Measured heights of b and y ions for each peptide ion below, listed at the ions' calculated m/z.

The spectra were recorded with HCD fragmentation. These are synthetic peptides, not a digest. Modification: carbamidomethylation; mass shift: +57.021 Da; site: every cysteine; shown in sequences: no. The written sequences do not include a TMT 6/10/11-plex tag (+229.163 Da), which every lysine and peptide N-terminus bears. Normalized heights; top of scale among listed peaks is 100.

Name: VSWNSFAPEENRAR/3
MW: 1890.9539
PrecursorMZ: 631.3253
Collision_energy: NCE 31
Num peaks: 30
175.119 39 y(1)
201.632 3 y(3)(2+)
246.156 9 y(2)
258.654 53 y(4)(2+)
323.175 33 y(5)(2+)
329.239 25 b(1)
387.696 1 y(6)(2+)
416.271 18 b(2)
436.223 87 y(7)(2+)
471.741 29 y(8)(2+)
516.300 7 y(4)
545.275 10 y(9)(2+)
588.791 9 y(10)(2+)
602.350 23 b(3)
645.343 9 y(5)
645.813 10 y(11)(2+)
716.393 46 b(4)
738.853 10 y(12)(2+)
774.385 9 y(6)
782.369 60 y(13)(2+)
803.425 100 b(5)
823.910 20 b(12)(2+)
859.428 31 b(13)(2+)
871.438 83 y(7)
942.475 21 y(8)
950.493 42 b(6)
1021.530 51 b(7)
1176.576 3 y(10)
1247.626 10 b(9)
1376.668 9 b(10)

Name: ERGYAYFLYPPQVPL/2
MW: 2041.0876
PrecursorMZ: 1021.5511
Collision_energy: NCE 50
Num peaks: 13
132.102 2 y(1)
229.155 100 y(2)
328.223 2 y(3)
359.213 43 b(1)
515.314 15 b(2)
558.787 10 b(7)(2+)
572.335 6 b(3)
615.329 2 b(8)(2+)
735.399 7 b(4)
806.436 23 b(5)
969.499 21 b(6)
1116.568 11 b(7)
1229.652 2 b(8)

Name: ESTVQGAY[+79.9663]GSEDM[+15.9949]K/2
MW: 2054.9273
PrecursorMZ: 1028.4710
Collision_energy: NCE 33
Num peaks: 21
359.213 67 b(1)
376.276 52 y(1)
446.245 30 b(2)
523.311 92 y(2)
547.292 62 b(3)
638.338 20 y(3)
646.361 90 b(4)
774.419 100 b(5)
831.441 31 b(6)
854.413 9 y(5)
902.478 32 b(7)
911.434 20 y(6)
1145.508 19 b(8)
1154.464 12 y(7)
1202.529 9 b(9)
1225.501 7 y(8)
1282.522 32 y(9)
1418.604 9 b(11)
1509.649 8 y(11)
1533.631 55 b(12)
1680.666 6 b(13)

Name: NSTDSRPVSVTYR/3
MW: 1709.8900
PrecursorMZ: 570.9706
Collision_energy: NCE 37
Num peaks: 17
175.119 42 y(1)
338.182 9 y(2)
344.213 3 b(1)
411.229 15 y(7)(2+)
439.230 21 y(3)
445.730 45 b(6)(2+)
494.256 27 b(7)(2+)
538.298 18 y(4)
543.791 30 b(8)(2+)
587.307 45 b(9)(2+)
625.330 100 y(5)
636.841 12 b(10)(2+)
687.365 12 b(11)(2+)
724.399 39 y(6)
768.896 6 b(12)(2+)
821.452 64 y(7)
890.453 15 b(6)

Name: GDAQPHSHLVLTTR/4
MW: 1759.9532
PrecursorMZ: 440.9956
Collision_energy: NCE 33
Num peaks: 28
175.119 11 y(1)
245.653 2 y(4)(2+)
276.167 6 y(2)
287.192 1 b(1)
353.844 6 b(8)(3+)
377.214 40 y(3)
387.556 3 y(10)(3+)
391.539 2 b(9)(3+)
402.219 32 b(2)
418.217 12 b(6)(2+)
420.259 2 y(7)(2+)
424.561 1 b(10)(3+)
461.733 21 b(7)(2+)
463.775 3 y(8)(2+)
473.256 24 b(3)
490.298 100 y(4)
530.262 61 b(8)(2+)
532.304 9 y(9)(2+)
580.830 11 y(10)(2+)
586.804 20 b(9)(2+)
589.367 24 y(5)
601.314 18 b(4)
636.338 4 b(10)(2+)
702.451 5 y(6)
835.426 3 b(6)
839.510 3 y(7)
922.458 3 b(7)
926.542 7 y(8)

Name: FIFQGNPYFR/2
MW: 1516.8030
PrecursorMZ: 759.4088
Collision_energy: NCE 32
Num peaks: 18
175.119 51 y(1)
322.187 9 y(2)
377.239 100 b(1)
485.251 2 y(3)
490.323 72 b(2)
582.303 30 y(4)
637.391 37 b(3)
696.346 6 y(5)
753.368 30 y(6)
765.450 30 b(4)
822.471 21 b(5)
881.426 21 y(7)
936.514 75 b(6)
1028.495 56 y(8)
1033.567 2 b(7)
1141.579 50 y(9)
1196.630 13 b(8)
1343.699 11 b(9)

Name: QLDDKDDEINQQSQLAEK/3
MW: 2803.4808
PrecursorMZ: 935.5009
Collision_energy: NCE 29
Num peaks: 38
358.229 28 b(1)
376.276 57 y(1)
471.313 11 b(2)
505.318 39 y(2)
529.816 6 b(5)(2+)
576.355 79 y(3)
586.340 41 b(3)
587.329 42 b(6)(2+)
644.843 100 b(7)(2+)
689.440 46 y(4)
701.367 47 b(4)
709.364 55 b(8)(2+)
765.906 25 b(9)(2+)
817.498 23 y(5)
822.928 39 b(10)(2+)
886.957 48 b(11)(2+)
904.530 72 y(6)
950.986 54 b(12)(2+)
994.502 19 b(13)(2+)
1032.589 25 y(7)
1052.568 26 y(14)(2+)
1058.532 27 b(14)(2+)
1110.081 22 y(15)(2+)
1115.074 19 b(15)(2+)
1150.592 17 b(16)(2+)
1160.647 16 y(8)
1167.595 6 y(16)(2+)
1173.652 7 b(6)
1215.113 6 b(17)(2+)
1224.137 10 y(17)(2+)
1274.690 23 y(9)
1288.678 22 b(7)
1387.774 6 y(10)
1417.721 12 b(8)
1516.817 15 y(11)
1530.805 13 b(9)
1631.844 14 y(12)
1644.848 9 b(10)

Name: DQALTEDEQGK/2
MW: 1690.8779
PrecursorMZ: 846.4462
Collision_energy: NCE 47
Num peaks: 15
345.197 100 b(1)
376.276 18 y(1)
433.297 22 y(2)
473.256 82 b(2)
544.293 52 b(3)
561.356 9 y(3)
657.377 18 b(4)
690.398 7 y(4)
758.425 6 b(5)
805.425 3 y(5)
887.467 2 b(6)
934.468 2 y(6)
1002.494 9 b(7)
1035.516 2 y(7)
1131.537 1 b(8)

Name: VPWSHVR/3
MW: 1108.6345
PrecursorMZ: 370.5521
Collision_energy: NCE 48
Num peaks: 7
175.119 45 y(1)
206.127 6 y(3)(2+)
274.187 22 y(2)
329.239 100 b(1)
411.246 7 y(3)
426.291 3 b(2)
498.278 8 y(4)

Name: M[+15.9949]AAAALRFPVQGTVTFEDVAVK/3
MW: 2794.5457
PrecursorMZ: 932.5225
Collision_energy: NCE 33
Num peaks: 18
376.276 100 y(1)
475.344 40 y(2)
546.381 40 y(3)
645.450 50 y(4)
760.477 20 y(5)
780.432 20 b(13)(2+)
829.966 10 b(14)(2+)
880.490 20 b(15)(2+)
889.519 20 y(6)
933.514 90 y(15)(2+)
1018.545 10 b(17)(2+)
1036.588 10 y(7)
1076.059 30 b(18)(2+)
1137.635 20 y(8)
1161.112 10 b(20)(2+)
1174.660 10 b(9)
1210.181 40 y(21)(2+)
1210.646 30 b(21)(2+)

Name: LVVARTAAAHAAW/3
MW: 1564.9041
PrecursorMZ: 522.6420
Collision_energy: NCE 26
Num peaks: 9
205.097 55 y(1)
276.134 50 y(2)
347.171 9 y(3)
384.768 5 b(5)(2+)
506.329 5 b(8)(2+)
541.848 100 b(9)(2+)
610.377 82 b(10)(2+)
645.896 64 b(11)(2+)
681.414 41 b(12)(2+)

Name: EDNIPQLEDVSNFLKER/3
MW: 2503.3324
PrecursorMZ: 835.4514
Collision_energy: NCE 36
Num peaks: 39
175.119 23 y(1)
304.162 4 y(2)
331.213 7 y(3)(2+)
359.213 11 b(1)
387.755 2 y(4)(2+)
461.290 4 y(5)(2+)
474.240 39 b(2)
518.311 3 y(6)(2+)
561.827 8 y(7)(2+)
588.283 65 b(3)
611.361 54 y(8)(2+)
661.419 5 y(3)
668.875 11 y(9)(2+)
701.367 100 b(4)
733.396 4 y(10)(2+)
774.503 6 y(4)
789.938 6 y(11)(2+)
798.419 2 b(5)
853.967 2 y(12)(2+)
902.494 50 y(13)(2+)
921.572 6 y(5)
926.478 21 b(6)
959.036 4 y(14)(2+)
1016.057 6 y(15)(2+)
1035.615 7 y(6)
1039.562 5 b(7)
1073.571 3 y(16)(2+)
1101.096 2 b(15)(2+)
1122.647 20 y(7)
1165.618 9 b(16)(2+)
1168.605 4 b(8)
1221.715 9 y(8)
1283.632 16 b(9)
1336.742 10 y(9)
1382.700 2 b(10)
1465.785 10 y(10)
1578.869 6 y(11)
1706.927 1 y(12)
1803.980 11 y(13)

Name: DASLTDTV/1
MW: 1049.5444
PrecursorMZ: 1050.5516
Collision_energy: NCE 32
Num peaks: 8
219.134 2 y(2)
345.197 41 b(1)
416.234 36 b(2)
503.266 74 b(3)
616.350 51 b(4)
717.398 27 b(5)
832.425 100 b(6)
933.473 18 b(7)